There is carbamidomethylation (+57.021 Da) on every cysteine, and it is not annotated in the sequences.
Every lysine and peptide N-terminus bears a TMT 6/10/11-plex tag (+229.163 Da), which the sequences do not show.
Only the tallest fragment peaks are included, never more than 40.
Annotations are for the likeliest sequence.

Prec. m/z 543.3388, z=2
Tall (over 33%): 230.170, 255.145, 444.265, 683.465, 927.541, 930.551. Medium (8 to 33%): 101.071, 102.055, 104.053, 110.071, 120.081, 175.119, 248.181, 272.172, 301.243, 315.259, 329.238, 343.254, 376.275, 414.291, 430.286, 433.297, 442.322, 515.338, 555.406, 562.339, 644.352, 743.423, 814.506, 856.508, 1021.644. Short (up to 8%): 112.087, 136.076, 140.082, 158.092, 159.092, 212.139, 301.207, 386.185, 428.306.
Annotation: y1 +R 175.12, y2 +P 272.17, y5 +LQM 644.35, y6 +V 743.42, b1 +L 343.25, b2 +V 442.32, b3 +L 555.41, b4 +Q 683.47, b5 +M 814.51, y1-17 158.09, y2-17 255.15, y3-17 386.19, a1 315.26, immonium Q 101.07, immonium M 104.05, immonium R-17 112.09, tag ion 230.17
Best hit: LVLQMPR
Assignment confidence: confident
Modified residues: only the fixed ones
Mass error: +0.1 ppm
Cleavages seen: 6 of 6
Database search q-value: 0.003
Source protein: Elongator complex protein 1 (ELP1, O95163)
Protein positions: 707-713
Order taken from the database: none

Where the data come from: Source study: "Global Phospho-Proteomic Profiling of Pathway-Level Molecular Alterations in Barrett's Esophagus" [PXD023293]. Sampled organism(s): Homo sapiens. Conditions of this sample: material: esophageal biopsy; multiplexed: Barrett's esophagus, paired adjacent normal and non-Barrett's control biopsies. Proteolytic enzyme: trypsin. Measurements were performed with Q Exactive HF-X as the instrument. Fragment m/z values are singly charged equivalents where a charge could be assigned, and as recorded otherwise.